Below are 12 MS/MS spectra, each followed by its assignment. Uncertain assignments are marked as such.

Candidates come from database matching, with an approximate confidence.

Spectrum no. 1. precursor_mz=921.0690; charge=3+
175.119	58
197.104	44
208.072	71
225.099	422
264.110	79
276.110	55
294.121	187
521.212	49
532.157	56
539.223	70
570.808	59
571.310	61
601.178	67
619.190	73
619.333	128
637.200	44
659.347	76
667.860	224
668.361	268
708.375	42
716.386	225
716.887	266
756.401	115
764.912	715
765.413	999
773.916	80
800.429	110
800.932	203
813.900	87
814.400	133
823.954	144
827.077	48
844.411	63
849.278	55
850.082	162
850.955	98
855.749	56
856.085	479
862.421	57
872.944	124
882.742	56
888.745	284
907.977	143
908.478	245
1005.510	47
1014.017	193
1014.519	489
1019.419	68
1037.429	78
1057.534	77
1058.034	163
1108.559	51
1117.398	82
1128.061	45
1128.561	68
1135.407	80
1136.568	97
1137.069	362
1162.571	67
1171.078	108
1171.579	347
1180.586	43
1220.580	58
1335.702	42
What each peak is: 175.119 [y1 +R], 813.900 [y14++], 225.099 [b2 +SH], 637.200 [b6], 849.278 [b8 +PD], 1135.407 [b11 +NTA], 1220.580 [y10-H2O], 570.808 [y10-H3PO4++], 619.333 [y11-H3PO4++], 667.860 [y12-H3PO4++], 716.386 [y13-H3PO4++], 764.912 [y14-H3PO4++], 800.429 [y15-H3PO4++], 850.955 [y16-H3PO4++], 907.977 [y17-H3PO4++], 1014.017 [y19-H3PO4++], 1057.534 [y20-H3PO4++], 1136.568 [y22-H3PO4++], 294.121 [b3-H3PO4], 532.157 [b5-H2O], 539.223 [b6-H3PO4], 619.190 [b6-H2O], 1037.429 [b11-H3PO4], 1117.398 [b11-H2O], 197.104 [a2], 571.310 [y10-H3PO4++ isotope], 668.361 [y12-H3PO4++ isotope], 716.887 [y13-H3PO4++ isotope], 765.413 [y14-H3PO4++ isotope], 800.932 [y15-H3PO4++ isotope], 814.400 [y14++ isotope], 908.478 [y17-H3PO4++ isotope], 1058.034 [y20-H3PO4++ isotope]
Sequences that fit: {"SHS(ph)GTSPDNTAPPPPPPRPQPS(ph)HSR": "60%", "SHS(ph)GTSPDNTAPPPPPPRPQPSHS(ph)R": "35%"}
Positional isomers that this scan does not fully resolve.

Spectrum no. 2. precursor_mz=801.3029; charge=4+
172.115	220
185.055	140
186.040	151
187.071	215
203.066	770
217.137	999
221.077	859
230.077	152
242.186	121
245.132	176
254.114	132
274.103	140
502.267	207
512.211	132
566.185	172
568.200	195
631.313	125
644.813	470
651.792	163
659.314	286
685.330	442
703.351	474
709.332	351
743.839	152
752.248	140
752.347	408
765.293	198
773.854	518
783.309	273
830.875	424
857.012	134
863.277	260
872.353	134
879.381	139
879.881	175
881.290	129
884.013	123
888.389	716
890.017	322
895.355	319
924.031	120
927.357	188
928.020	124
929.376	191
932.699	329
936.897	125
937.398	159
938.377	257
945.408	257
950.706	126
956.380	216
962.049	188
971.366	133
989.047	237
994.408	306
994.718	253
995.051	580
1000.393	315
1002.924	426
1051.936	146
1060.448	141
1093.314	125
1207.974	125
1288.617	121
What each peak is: 245.132 [b2 +ML], 502.267 [b4 +KE], 631.313 [b5 +E], 1288.617 [b10], 644.813 [b10++], 709.332 [b11++ +E], 773.854 [b12++ +E], 830.875 [b13++ +N], 888.389 [b14++ +D], 945.408 [b15++ +N], 1002.924 [b16++ +D], 203.066 [y2-H3PO4], 274.103 [y3-H3PO4], 879.381 [b14-H2O++], 879.881 [b14-NH3++], 936.897 [b15-NH3++], 994.408 [b16-NH3++], 217.137 [a2], 937.398 [b15-NH3++ isotope]
Sequences that fit: {"MLKEEKREEDEENDNDNESDHDEADS(ph)": "45%", "MLKEEKREEDEENDNDNES(ph)DHDEADS": "40%"}
Positional isomers that this scan does not fully resolve.

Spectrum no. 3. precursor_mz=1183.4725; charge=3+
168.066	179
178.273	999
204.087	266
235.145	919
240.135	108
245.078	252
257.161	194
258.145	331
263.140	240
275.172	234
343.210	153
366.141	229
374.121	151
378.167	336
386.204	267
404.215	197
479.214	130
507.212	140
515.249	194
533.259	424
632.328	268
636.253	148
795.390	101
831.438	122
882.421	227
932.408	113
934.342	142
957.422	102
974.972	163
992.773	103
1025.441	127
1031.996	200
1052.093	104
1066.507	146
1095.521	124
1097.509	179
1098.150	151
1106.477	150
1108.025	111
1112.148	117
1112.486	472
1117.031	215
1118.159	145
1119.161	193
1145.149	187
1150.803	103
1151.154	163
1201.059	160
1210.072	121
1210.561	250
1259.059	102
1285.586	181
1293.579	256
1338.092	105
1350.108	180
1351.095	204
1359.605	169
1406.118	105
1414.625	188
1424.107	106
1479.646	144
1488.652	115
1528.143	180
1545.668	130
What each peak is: 275.172 [y2 +QK], 404.215 [y3 +E], 533.259 [y4 +E], 632.328 [y5 +V], 795.390 [y6 +Y], 882.421 [y7 +S], 1097.509 [y9 +SQ], 1285.586 [y11 +TS], 1414.625 [y12 +E], 974.972 [y16++], 1031.996 [y17++ +N], 1259.059 [y21++], 263.140 [b2 +YV], 378.167 [b3 +D], 507.212 [b4 +E], 636.253 [b5 +E], 257.161 [y2-H2O], 258.145 [y2-NH3], 386.204 [y3-H2O], 515.249 [y4-H2O], 1066.507 [y18-H3PO4++], 1106.477 [y18-H2O++], 1117.031 [y19-H3PO4++], 1210.072 [y21-H3PO4++], 934.342 [b8-H3PO4], 235.145 [a2], 479.214 [a4], 1150.803 [p-H3PO4+++], 245.078 [internal DE], 374.121 [internal DEE], 1151.154 [p-H3PO4+++ isotope], 1210.561 [y21-H3PO4++ isotope]
Sequences that fit: {"YVDEENS(ph)DGETS(ph)NHRLQETSSQSYVEEQK": "90%", "YVDEENS(ph)DGET(ph)SNHRLQETSSQSYVEEQK": "10%"}
Positional isomers that this scan does not fully resolve.
Formula: C138H212N40O66P2 | Calculated monoisotopic mass: 3547.3938 Da | Backbone bonds with an ion: 16 of 28 | Residues the ladder does not order: Y1-V2, N6-D8, G9-S12, H14-Q17, T19-S20, S21-Q22, Q28-K29

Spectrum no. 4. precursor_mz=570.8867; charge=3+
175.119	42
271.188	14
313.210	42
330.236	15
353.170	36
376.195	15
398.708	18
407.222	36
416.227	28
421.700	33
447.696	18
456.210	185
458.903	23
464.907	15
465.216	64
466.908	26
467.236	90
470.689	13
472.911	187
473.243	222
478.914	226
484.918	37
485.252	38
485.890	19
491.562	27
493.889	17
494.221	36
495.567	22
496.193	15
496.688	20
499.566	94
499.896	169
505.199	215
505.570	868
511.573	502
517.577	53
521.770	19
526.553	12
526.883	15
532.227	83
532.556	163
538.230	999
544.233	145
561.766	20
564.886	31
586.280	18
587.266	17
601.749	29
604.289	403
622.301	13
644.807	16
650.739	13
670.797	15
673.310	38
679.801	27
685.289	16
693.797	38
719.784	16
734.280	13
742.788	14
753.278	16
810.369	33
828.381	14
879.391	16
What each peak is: 175.119 [y1 +R], 376.195 [y3 +SN], 604.289 [y5 +PM], 313.210 [b2 +RR], 470.689 [b6++], 586.280 [y5-H2O], 587.266 [y5-NH3], 673.310 [y6-H3PO4], 753.278 [y6-H2O], 810.369 [y7-H3PO4], 650.739 [y10-H3PO4++], 353.170 [b5-H3PO4++], 421.700 [b6-H3PO4++], 505.199 [b7-H3PO4++], 719.784 [b11-H3PO4++], 538.230 [p-H3PO4+++], 564.886 [p-H2O+++]
Sequences that fit: {"RRS(ph)RS(ph)HS(ph)PMSNR": "99%"}
Formula: C56H102N27O27P3S | Calculated monoisotopic mass: 1709.6372 Da | Backbone bonds with an ion: 5 of 11 | Residues the ladder does not order: S3-H6, P8-M9, S10-N11

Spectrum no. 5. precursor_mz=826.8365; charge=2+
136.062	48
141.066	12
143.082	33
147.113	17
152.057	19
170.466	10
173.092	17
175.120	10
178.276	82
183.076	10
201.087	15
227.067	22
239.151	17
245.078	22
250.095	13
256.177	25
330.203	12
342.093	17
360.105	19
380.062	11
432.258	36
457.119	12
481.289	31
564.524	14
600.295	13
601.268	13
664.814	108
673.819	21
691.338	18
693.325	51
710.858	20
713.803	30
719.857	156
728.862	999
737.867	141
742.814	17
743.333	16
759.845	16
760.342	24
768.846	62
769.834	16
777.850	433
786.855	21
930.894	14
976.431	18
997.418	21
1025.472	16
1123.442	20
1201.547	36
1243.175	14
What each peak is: nothing assigned
Sequences that fit: not identified

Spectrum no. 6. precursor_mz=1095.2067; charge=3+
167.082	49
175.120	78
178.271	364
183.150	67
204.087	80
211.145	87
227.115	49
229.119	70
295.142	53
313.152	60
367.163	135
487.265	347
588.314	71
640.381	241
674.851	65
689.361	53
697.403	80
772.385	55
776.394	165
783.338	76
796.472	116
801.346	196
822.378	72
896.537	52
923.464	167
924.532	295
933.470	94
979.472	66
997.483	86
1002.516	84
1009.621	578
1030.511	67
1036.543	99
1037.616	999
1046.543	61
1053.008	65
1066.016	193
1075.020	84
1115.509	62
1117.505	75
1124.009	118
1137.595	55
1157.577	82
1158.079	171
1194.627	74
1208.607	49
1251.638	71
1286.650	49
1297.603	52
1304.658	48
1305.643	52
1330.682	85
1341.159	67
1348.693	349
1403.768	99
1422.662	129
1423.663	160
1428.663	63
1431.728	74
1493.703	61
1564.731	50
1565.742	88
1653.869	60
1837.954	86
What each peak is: 175.120 [y1 +R], 487.265 [y5], 588.314 [y6 +T], 689.361 [y7 +T], 776.394 [y8 +S], 923.464 [y9 +F], 1036.543 [y10 +L], 1137.595 [y11 +T], 1194.627 [y12 +G], 1251.638 [y13 +G], 1348.693 [y14 +P], 674.851 [y14++], 1124.009 [y22++], 640.381 [b6], 697.403 [b7 +G], 796.472 [b8 +V], 924.532 [b9 +Q], 1037.616 [b10 +L], 1403.768 [b14], 1653.869 [b16 +YS], 1330.682 [y14-H2O], 1431.728 [y15-H3PO4], 1075.020 [y22-H3PO4++], 1837.954 [b18-H3PO4], 896.537 [a9], 1009.621 [a10], 183.150 [internal LP-CO], 211.145 [internal LP], 313.152 [internal PGGT], 367.163 [internal PPGD]
Sequences that fit: {"RVVLGDGVQLPPGDYSTT(ph)PGGTLFSTTPGGTR": "75%", "RVVLGDGVQLPPGDYS(ph)TTPGGTLFSTTPGGTR": "10%", "RVVLGDGVQLPPGDYST(ph)TPGGTLFSTTPGGTR": "10%"}
Positional isomers that this scan does not fully resolve.

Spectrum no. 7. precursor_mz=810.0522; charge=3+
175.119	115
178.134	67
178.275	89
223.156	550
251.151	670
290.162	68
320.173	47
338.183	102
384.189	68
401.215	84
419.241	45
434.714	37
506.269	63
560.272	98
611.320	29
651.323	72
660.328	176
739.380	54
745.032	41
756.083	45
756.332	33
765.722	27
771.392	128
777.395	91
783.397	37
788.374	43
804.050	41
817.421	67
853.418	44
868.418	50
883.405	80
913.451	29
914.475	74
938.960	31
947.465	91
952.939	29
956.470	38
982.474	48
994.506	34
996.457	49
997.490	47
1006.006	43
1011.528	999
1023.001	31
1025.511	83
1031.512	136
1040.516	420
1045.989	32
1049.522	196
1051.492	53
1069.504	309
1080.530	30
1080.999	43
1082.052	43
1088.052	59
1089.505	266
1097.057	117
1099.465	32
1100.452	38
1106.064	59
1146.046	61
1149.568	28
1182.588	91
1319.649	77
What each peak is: 175.119 [y1 +R], 401.215 [y3 +PE], 817.421 [y7], 914.475 [y8 +P], 1011.528 [y9 +P], 506.269 [y9++], 788.374 [y14++], 952.939 [y17++ +SQN], 996.457 [y18++ +S], 1045.989 [y19++ +V], 1089.505 [y20++ +S], 1146.046 [y21++ +L], 251.151 [b2 +HL], 338.183 [b3 +S], 611.320 [b6 +VSS], 739.380 [b7 +Q], 853.418 [b8 +N], 883.405 [b17++], 384.189 [y3-NH3], 994.506 [y9-NH3], 947.465 [y18-H3PO4++], 1040.516 [y20-H3PO4++], 1080.999 [y20-NH3++], 1097.057 [y21-H3PO4++], 320.173 [b3-H2O], 419.241 [b4-H2O], 1319.649 [b13-H3PO4], 660.328 [b13-H3PO4++], 223.156 [a2], 777.395 [p-H3PO4+++], 804.050 [p-H2O+++]
Sequences that fit: {"HLSVSSQNPGRSS(ph)PPPGYVPER": "90%", "HLSVSSQNPGRS(ph)SPPPGYVPER": "5%"}
Positional isomers that this scan does not fully resolve.
Formula: C101H159N32O36P | Calculated monoisotopic mass: 2427.1332 Da | Backbone bonds with an ion: 14 of 21 | Residues the ladder does not order: P9-S13, P16-G17, Y18-V19, P20-E21

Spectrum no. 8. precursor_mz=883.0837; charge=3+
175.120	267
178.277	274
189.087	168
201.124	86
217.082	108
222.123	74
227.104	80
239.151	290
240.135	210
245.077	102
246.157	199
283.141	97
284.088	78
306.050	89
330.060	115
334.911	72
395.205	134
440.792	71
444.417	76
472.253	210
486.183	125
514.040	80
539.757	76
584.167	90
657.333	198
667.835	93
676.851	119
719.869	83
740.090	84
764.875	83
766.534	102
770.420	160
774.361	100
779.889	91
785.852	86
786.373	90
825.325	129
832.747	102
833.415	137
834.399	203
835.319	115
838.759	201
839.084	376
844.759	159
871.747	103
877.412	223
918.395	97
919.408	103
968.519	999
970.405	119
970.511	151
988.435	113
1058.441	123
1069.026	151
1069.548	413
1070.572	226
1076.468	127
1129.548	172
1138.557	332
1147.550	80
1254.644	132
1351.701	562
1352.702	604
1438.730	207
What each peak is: 175.120 [y1 +R], 246.157 [y2 +A], 472.253 [y4 +PE], 657.333 [y6 +GQ], 770.420 [y7 +L], 968.519 [y9 +PT], 1254.644 [y12 +GQT], 1351.701 [y13 +P], 1438.730 [y14 +S], 719.869 [y14++], 1069.026 [y20++], 667.835 [y13-NH3++], 779.889 [y15-NH3++], 239.151 [b2-H2O], 240.135 [b2-NH3], 877.412 [p-NH3+++], 227.104 [internal PE], 283.141 [internal PGQ], 1352.702 [y13 isotope]
Sequences that fit: {"QKSS(ph)PVNNHHSPGQTPTLGQPEAR": "75%", "QKS(ph)SPVNNHHSPGQTPTLGQPEAR": "20%"}
Positional isomers that this scan does not fully resolve.

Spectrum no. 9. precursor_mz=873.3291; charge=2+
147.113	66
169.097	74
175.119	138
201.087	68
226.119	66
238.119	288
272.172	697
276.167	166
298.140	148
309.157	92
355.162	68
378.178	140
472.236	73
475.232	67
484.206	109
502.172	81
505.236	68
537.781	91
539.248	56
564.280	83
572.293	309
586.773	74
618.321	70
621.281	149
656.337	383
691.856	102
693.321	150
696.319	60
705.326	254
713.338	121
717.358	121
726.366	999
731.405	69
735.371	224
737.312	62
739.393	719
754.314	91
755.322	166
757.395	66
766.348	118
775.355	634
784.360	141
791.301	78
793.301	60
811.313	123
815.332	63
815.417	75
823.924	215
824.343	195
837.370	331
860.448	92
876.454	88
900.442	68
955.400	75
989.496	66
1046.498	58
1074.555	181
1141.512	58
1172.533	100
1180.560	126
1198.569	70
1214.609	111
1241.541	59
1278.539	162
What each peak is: 175.119 [y1 +R], 272.172 [y2 +P], 837.370 [y7], 1172.533 [y10 +PTH], 586.773 [y10++], 754.314 [y13++ +PAS(ph)], 472.236 [y4-H3PO4], 739.393 [y7-H3PO4], 876.454 [y8-H3PO4], 1074.555 [y10-H3PO4], 537.781 [y10-H3PO4++], 621.281 [y11-H3PO4++], 705.326 [y13-H3PO4++], 238.119 [b3-H3PO4], 309.157 [b4-H3PO4], 811.313 [b8-H3PO4], 824.343 [p-H3PO4++]
Sequences that fit: {"S(ph)APAS(ph)PTHPGLMS(ph)PR": "99%"}
Formula: C64H107N20O29P3S | Calculated monoisotopic mass: 1744.6446 Da | Backbone bonds with an ion: 5 of 14 | Residues the ladder does not order: S1-A2, P3-S5, P6-H8, P9-S13

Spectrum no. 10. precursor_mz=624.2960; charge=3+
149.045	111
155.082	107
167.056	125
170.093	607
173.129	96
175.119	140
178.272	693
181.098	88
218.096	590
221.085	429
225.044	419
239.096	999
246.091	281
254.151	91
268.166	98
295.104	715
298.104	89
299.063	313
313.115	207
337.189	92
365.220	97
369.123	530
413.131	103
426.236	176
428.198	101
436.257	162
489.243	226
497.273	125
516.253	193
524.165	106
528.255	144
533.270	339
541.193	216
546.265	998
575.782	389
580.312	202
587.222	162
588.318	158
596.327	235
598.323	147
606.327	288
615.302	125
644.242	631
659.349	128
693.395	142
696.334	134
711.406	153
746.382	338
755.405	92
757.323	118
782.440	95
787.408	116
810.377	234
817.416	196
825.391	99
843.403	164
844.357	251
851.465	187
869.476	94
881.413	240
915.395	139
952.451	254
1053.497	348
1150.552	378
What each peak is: nothing assigned
Sequences that fit: no peptide assigned

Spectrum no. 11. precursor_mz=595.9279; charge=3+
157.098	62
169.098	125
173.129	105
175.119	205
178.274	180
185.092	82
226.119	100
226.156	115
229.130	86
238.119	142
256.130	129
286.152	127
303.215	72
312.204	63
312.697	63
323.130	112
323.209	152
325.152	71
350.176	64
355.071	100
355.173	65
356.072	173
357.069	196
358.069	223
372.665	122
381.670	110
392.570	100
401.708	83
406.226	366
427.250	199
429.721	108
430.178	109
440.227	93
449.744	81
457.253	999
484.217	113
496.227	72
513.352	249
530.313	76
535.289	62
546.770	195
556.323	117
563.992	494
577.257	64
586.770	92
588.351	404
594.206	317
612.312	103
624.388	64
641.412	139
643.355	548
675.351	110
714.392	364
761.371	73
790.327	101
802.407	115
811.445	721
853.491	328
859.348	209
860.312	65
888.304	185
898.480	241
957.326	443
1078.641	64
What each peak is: 175.119 [y1 +R], 457.253 [y4 +PGQ], 229.130 [y4++], 556.323 [y5 +V], 643.355 [y6 +S], 714.392 [y7 +A], 811.445 [y8 +P], 406.226 [y8++], 898.480 [y9 +S], 449.744 [y9++], 888.304 [b7], 286.152 [y2-NH3], 440.227 [y4-NH3], 594.206 [b5-H3PO4], 790.327 [b7-H3PO4], 957.326 [b8-H2O], 860.312 [a7], 157.098 [internal SP-CO], 169.098 [internal PA], 185.092 [internal SP], 238.119 [internal SPA-H2O], 256.130 [internal SPA]
Sequences that fit: {"RNSS(ph)S(ph)PVSPASVPGQR": "50%", "RNS(ph)SS(ph)PVSPASVPGQR": "40%", "RNS(ph)S(ph)SPVSPASVPGQR": "10%"}
Positional isomers that this scan does not fully resolve.

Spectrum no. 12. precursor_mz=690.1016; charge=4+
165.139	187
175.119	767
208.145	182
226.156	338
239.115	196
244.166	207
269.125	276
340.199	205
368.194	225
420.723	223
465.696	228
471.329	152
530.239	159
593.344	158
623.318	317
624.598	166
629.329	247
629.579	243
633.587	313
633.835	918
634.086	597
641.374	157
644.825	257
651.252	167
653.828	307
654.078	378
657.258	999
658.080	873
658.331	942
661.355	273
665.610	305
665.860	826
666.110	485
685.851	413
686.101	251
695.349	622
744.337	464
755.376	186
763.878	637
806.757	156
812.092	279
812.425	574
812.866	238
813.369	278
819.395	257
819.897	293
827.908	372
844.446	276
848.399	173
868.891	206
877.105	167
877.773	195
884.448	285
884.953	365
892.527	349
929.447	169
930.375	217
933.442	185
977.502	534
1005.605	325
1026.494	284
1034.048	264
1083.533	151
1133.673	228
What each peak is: 175.119 [y1 +R], 744.337 [y12++], 812.866 [y13++ +H], 933.442 [y15++ +IQ], 1026.494 [y17++ +SV], 755.376 [y19+++ +VI], 877.105 [y23+++], 658.080 [y23++++], 226.156 [b2 +KP], 593.344 [b6], 892.527 [b9 +ISV], 1005.605 [b10 +I], 1133.673 [b11 +Q], 644.825 [y11-H3PO4++], 695.349 [y12-H3PO4++], 763.878 [y13-H3PO4++], 827.908 [y14-H3PO4++], 884.448 [y15-H3PO4++], 977.502 [y17-H3PO4++], 1034.048 [y18-H3PO4++], 208.145 [b2-H2O], 665.610 [p-H3PO4++++], 685.851 [p-NH3++++], 269.125 [internal PGN], 368.194 [internal PGNV], 658.331 [y23++++ isotope], 665.860 [p-H3PO4++++ isotope], 666.110 [p-H3PO4++++ 2nd isotope], 686.101 [p-NH3++++ isotope], 813.369 [y13++ isotope], 884.953 [y15-H3PO4++ isotope]
Sequences that fit: {"KPPGNVISVIQHTNSLSRPNS(ph)FER": "40%", "KPPGNVISVIQHTNS(ph)LSRPNSFER": "35%", "KPPGNVISVIQHTNSLS(ph)RPNSFER": "20%"}
Positional isomers that this scan does not fully resolve.

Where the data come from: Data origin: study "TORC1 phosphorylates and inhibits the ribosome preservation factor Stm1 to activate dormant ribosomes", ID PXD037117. Species listed for the study: Saccharomyces cerevisiae and Homo sapiens. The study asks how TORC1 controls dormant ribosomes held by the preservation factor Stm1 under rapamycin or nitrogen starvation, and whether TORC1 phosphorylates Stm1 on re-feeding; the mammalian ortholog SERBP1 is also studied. For these measurements the instrument was Orbitrap Fusion Lumos.